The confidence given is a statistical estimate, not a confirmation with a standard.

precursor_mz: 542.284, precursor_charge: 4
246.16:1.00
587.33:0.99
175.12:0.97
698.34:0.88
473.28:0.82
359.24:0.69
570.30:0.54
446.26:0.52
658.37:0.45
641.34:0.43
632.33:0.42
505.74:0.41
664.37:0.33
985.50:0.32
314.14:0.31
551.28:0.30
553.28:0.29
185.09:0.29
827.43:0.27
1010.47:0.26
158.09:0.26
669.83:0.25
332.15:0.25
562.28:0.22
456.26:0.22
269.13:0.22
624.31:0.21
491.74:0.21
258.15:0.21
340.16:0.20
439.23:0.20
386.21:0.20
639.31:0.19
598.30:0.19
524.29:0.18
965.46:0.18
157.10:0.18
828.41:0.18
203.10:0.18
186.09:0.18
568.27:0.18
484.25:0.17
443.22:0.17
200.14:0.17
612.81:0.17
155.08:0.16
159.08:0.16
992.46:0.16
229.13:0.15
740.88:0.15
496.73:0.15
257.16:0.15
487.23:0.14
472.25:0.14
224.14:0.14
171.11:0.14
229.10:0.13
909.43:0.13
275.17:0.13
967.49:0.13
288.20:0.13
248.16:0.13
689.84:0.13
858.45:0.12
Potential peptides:
* TTEVHAFSHITGGGLANNLAR (confidence 99%)
Formula: C93H148N30O30 | Matched intensity: 63% | Bonds covered: 15 of 20 | Protein: Phosphoribosylformylglycinamidine cyclo-ligase (purM, A0ABY6I8B9) | Organism: Streptomyces peucetius | Neutral mass: 2165.107 Da | Order not shown by the fragments: V4-H5, F7-H9
Interpreted peaks:
246.16:1.00 <y(2)>
587.33:0.99 <y(5)>
175.12:0.97 <y(1)>
698.34:0.88 <b(14)^2>
473.28:0.82 <y(4)>
359.24:0.69 <y(3)>
570.30:0.54 <y(5)-17>
446.26:0.52 <unassigned>
658.37:0.45 <y(6)>
641.34:0.43 <y(6)-17>
632.33:0.42 <unassigned>
505.74:0.41 <b(9)^2>
664.37:0.33 <unassigned>
985.50:0.32 <unassigned>
314.14:0.31 <b(3)-18>
551.28:0.30 <unassigned>
553.28:0.29 <b(10)-18^2>
185.09:0.29 <b(2)-18>
827.43:0.27 <unassigned>
1010.47:0.26 <b(9)>
158.09:0.26 <y(1)-17>
669.83:0.25 <b(13)^2>
332.15:0.25 <b(3)>
562.28:0.22 <b(10)^2>
456.26:0.22 <y(4)-17>
269.13:0.22 <unassigned>
624.31:0.21 <unassigned>
491.74:0.21 <unassigned>
258.15:0.21 <unassigned>
340.16:0.20 <unassigned>
439.23:0.20 <SHIT internal>
386.21:0.20 <unassigned>
639.31:0.19 <b(6)>
598.30:0.19 <unassigned>
524.29:0.18 <unassigned>
965.46:0.18 <unassigned>
157.10:0.18 <unassigned>
828.41:0.18 <unassigned>
203.10:0.18 <b(2)>
186.09:0.18 <AN internal>
568.27:0.18 <b(5)>
484.25:0.17 <unassigned>
443.22:0.17 <unassigned>
200.14:0.17 <unassigned>
612.81:0.17 <b(11)^2>
155.08:0.16 <unassigned>
159.08:0.16 <TG internal>
992.46:0.16 <b(9)-18>
229.13:0.15 <y(2)-17>
740.88:0.15 <unassigned>
496.73:0.15 <b(9)-18^2>
257.16:0.15 <unassigned>
487.23:0.14 <unassigned>
472.25:0.14 <unassigned>
224.14:0.14 <unassigned>
171.11:0.14 <GL internal>
229.10:0.13 <NN internal>
909.43:0.13 <unassigned>
275.17:0.13 <unassigned>
967.49:0.13 <unassigned>
288.20:0.13 <unassigned>
248.16:0.13 <unassigned>
689.84:0.13 <unassigned>
858.45:0.12 <unassigned>

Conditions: Sample origin: Streptomyces peucetius subsp. caesius. Proteins were cut into peptides with trypsin. Setup: Q Exactive HF, HCD.